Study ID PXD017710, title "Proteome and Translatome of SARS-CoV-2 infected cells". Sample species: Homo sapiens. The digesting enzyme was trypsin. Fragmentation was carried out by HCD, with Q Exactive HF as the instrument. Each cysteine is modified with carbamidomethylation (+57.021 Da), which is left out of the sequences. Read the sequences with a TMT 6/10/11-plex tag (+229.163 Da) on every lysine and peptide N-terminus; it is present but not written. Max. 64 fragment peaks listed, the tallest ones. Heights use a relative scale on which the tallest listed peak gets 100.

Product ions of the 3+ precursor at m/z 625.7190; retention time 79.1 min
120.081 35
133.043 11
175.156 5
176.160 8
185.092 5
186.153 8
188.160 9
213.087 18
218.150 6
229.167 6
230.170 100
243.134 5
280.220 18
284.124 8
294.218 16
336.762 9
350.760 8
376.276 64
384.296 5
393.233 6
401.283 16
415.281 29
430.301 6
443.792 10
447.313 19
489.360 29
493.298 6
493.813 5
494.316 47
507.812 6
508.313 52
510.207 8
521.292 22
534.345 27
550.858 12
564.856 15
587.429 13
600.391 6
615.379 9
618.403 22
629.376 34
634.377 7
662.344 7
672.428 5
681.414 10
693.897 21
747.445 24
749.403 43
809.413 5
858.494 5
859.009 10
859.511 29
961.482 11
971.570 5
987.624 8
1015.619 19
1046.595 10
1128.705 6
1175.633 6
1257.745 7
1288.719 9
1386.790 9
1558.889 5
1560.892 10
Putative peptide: KLEGELEELK, confident, 99%
Modified residues: only the fixed ones | Molecular formula: C76[13C]12H150N15[15N]3O25 | Monoisotopic mass: 1874.1333 Da | Precursor error: +1.0 ppm | Matched intensity: 52% | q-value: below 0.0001 | Taxon: Homo sapiens | Residues the ladder does not order: none
Explained peaks:
120.081 35 unknown
133.043 11 unknown
175.156 5 unknown
176.160 8 unknown
185.092 5 unknown
186.153 8 unknown
188.160 9 unknown
213.087 18 unknown
218.150 6 unknown
229.167 6 unknown
230.170 100 cleaved tag
243.134 5 int. LE
280.220 18 unknown
284.124 8 unknown
294.218 16 b1++
336.762 9 unknown
350.760 8 b2++
376.276 64 y1
384.296 5 unknown
393.233 6 unknown
401.283 16 unknown
415.281 29 b3++
430.301 6 unknown
443.792 10 b4++
447.313 19 unknown
489.360 29 y2
493.298 6 unknown
493.813 5 unknown
494.316 47 unknown
507.812 6 unknown
508.313 52 b5++
510.207 8 unknown
521.292 22 unknown
534.345 27 unknown
550.858 12 unknown
564.856 15 b6++
587.429 13 b1
600.391 6 y3-H2O
615.379 9 unknown
618.403 22 y3
629.376 34 b7++
634.377 7 unknown
662.344 7 unknown
672.428 5 unknown
681.414 10 unknown
693.897 21 b8++
747.445 24 y4
749.403 43 unknown
809.413 5 unknown
858.494 5 unknown
859.009 10 unknown
859.511 29 unknown
961.482 11 unknown
971.570 5 y6-H2O
987.624 8 a5
1015.619 19 b5
1046.595 10 y7
1128.705 6 b6
1175.633 6 y8
1257.745 7 b7
1288.719 9 y9
1386.790 9 b8
1558.889 5 unknown
1560.892 10 unknown
Probably co-isolated: YQIDPDACFSAK/3 at m/z 624.99, with y2 447.313, b2 521.292, y3 534.345, b3 634.377, y4 681.414, b4 749.403, b6 961.482